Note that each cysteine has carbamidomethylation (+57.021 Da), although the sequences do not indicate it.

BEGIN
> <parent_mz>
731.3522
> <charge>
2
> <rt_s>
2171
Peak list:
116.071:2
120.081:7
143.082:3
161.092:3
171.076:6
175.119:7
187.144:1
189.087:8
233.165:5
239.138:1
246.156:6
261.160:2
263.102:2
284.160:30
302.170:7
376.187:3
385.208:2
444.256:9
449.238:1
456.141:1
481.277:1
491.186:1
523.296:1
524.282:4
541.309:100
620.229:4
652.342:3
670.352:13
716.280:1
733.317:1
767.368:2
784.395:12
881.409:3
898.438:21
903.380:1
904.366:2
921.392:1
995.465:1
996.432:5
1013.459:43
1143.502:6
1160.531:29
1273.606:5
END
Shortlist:
* STLFDNNEPPTAR	0.99
Modifications: none
Mass error: +0.2 ppm
Matched intensity: 95%
Bonds covered: 10 of 12
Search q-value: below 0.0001
Protein: Sorting nexin MVP1 (SMACR_02076, A0A8S8ZVA5)
Protein positions: 28-40
Taxon: Sordaria macrospora
Precursor neutral mass: 1460.690 Da
Order taken from the database: S1-T2, P10-T11
Fragment ions:
* 120.081 = Imm-F
* 161.092 = a2
* 171.076 = b2-H2O
* 175.119 = y1
* 189.087 = b2
* 233.165 = int LF-CO
* 246.156 = y2
* 261.160 = int LF
* 263.102 = int FD
* 284.160 = b3-H2O
* 302.170 = b3
* 376.187 = int LFD
* 444.256 = y4
* 449.238 = b4
* 491.186 = int FDNN
* 523.296 = y5-H2O
* 524.282 = y5-NH3
* 541.309 = y5
* 652.342 = y6-H2O
* 670.352 = y6
* 767.368 = y7-NH3
* 784.395 = y7
* 881.409 = y8-NH3
* 898.438 = y8
* 903.380 = b8-H2O
* 904.366 = b8-NH3
* 921.392 = b8
* 996.432 = y9-NH3
* 1013.459 = y9
* 1143.502 = y10-NH3
* 1160.531 = y10
* 1273.606 = y11

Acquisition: Organism of origin: Sordaria macrospora. The sample: strain: R19027 (wild type); genotype: wild type; genome: PRJNA391581; material: mycelium; time: 7 days; medium: BMM liquid medium; method: trypsin digestion, pH 8. The digesting enzyme was trypsin.